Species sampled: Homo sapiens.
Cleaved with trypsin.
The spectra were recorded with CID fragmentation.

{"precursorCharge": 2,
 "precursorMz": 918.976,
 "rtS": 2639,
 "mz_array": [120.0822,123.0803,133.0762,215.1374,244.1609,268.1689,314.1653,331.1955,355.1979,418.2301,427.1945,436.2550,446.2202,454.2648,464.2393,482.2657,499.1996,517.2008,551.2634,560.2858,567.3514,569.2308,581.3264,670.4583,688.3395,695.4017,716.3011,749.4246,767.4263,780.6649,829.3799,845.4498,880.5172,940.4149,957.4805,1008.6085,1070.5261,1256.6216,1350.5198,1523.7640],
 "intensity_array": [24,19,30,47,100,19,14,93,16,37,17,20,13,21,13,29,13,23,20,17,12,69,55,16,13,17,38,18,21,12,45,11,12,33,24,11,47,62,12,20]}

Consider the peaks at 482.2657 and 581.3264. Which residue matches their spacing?
With a residue mass of 99.0684, valine (V) matches the gap of 99.0607.

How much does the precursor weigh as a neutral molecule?
Using (m/z − 1.00728) × 2, the mass is 1835.937 Da.

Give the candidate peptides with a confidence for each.
ELAPAVSVLQLFC[+47.9847]SSPK
Reliability: fairly high
Alternatives: none found

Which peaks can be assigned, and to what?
[(120.0822, "immonium F"), (215.1374, "a2"), (244.1609, "y2"), (314.1653, "b3"), (331.1955, "y3"), (355.1979, "int(PAVS)"), (418.2301, "y4"), (454.2648, "a5"), (482.2657, "b5"), (567.3514, "int(PAVSVL)"), (569.2308, "y5"), (581.3264, "b6"), (716.3011, "y6"), (749.4246, "b8-H2O"), (767.4263, "b8"), (829.3799, "y7"), (845.4498, "y16-H2O^2"), (880.5172, "b9"), (940.4149, "y8-NH3"), (1070.5261, "y9"), (1256.6216, "y11"), (1523.7640, "y14")]

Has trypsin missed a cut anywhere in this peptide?
No site was missed.

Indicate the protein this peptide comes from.
Coatomer subunit gamma-2 (COPG2, Q9UBF2), residues 284 to 300 (other genes whose proteins hold it: 1).